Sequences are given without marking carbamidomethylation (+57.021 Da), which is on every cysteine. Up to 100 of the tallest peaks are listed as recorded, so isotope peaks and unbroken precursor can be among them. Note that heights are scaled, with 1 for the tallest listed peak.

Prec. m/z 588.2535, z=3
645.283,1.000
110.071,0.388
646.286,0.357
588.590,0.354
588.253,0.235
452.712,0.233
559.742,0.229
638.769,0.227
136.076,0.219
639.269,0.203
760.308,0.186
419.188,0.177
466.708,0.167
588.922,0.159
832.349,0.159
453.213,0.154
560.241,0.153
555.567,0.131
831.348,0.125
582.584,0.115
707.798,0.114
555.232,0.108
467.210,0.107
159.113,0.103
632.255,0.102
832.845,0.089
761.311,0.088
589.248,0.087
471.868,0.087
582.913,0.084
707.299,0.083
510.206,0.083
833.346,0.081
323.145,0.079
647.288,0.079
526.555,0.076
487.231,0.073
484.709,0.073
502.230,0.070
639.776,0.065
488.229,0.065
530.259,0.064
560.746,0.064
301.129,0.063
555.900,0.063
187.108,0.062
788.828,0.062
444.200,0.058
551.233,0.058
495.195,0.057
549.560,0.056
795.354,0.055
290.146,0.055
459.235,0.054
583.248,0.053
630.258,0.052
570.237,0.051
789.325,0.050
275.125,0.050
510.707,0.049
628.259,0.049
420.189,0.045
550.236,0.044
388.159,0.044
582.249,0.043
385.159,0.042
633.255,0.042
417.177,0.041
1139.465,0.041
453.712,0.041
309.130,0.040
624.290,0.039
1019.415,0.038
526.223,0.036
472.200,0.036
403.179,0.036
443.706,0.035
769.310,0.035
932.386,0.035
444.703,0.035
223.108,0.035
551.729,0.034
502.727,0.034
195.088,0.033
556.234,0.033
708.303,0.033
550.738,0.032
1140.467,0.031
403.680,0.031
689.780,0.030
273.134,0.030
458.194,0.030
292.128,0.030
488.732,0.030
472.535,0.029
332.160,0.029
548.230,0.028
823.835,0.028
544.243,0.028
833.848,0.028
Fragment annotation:
110.071: immonium H
136.076: immonium Y
159.113: a2
187.108: b2
195.088: internal HG
273.134: internal YH-CO
275.125: internal HH
290.146: y2
301.129: internal YH
309.130: internal HGN
323.145: y5++
332.160: b3-H2O
388.159: internal SYH
419.188: y3
420.189: y3 isotope
458.194: b8-NH3++
459.235: a4
466.708: b8++
467.210: b8++ isotope
471.868: y12+++
472.200: y12+++ isotope
472.535: y12+++ 2nd isotope
484.709: y8++
487.231: b4
502.230: b9++
502.727: b9++ isotope
526.223: y13+++
548.230: y4
551.233: b10-NH3++
551.729: b10-NH3++ isotope
555.232: y14+++
555.567: y14+++ isotope
555.900: y14+++ 2nd isotope
556.234: y14+++ 3rd isotope
559.742: b10++
560.241: b10++ isotope
560.746: b10++ 2nd isotope
570.237: y10++
582.249: parent-H2O+++
582.584: parent-NH3+++
588.253: parent+++
588.590: parent+++ isotope
588.922: parent+++ 2nd isotope
624.290: b5
628.259: y5-NH3
630.258: y11-NH3++
638.769: y11++
639.269: y11++ isotope
639.776: y11++ 2nd isotope
645.283: y5
646.286: y5 isotope
647.288: y5 2nd isotope
707.299: y12++
707.798: y12++ isotope
708.303: y12++ 2nd isotope
760.308: y6
761.311: y6 isotope
788.828: y13++
789.325: y13++ isotope
795.354: b7
823.835: y14-NH3++
831.348: y7
832.349: y14++
832.845: y14++ isotope
833.346: y14++ 2nd isotope
833.848: y14++ 3rd isotope
1139.465: y10
1140.467: y10 isotope
Sequence: VSYHHGNHADPEERD
Reliability: 0.99
Mods: none
Calculated monoisotopic mass: 1761.7455 Da
Matched intensity: 80%
Species: Homo sapiens
Observed mass: 1761.739 Da
Residues the ladder does not order: G6-N7, R14-D15

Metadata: Species: Homo sapiens. The sample: method: Q Exactive, LC-MS/MS. Fragmented using HCD.